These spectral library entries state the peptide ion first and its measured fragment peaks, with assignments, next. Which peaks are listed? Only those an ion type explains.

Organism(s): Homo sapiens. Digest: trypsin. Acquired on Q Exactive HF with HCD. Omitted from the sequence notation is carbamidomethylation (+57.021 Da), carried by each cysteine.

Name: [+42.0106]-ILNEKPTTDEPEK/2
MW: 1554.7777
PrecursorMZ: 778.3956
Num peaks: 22
128.107 167 a1
129.102 552 y1-H2O
130.086 129 y1-NH3
147.113 266 y1
156.102 77 b1
258.145 74 y2-H2O
269.186 208 b2
357.177 223 LNE internal
373.208 461 y3
383.229 104 b3
484.240 153 y4-H2O
502.252 108 y4
544.225 121 PTTDE internal
644.307 69 y11^2+
700.849 145 y12^2+
718.325 67 y6
898.418 72 y8-H2O
916.425 999 y8
1044.526 168 y9
1054.540 76 b9
1173.562 87 y10
1287.605 148 y11
ID confidence: highly likely, 90%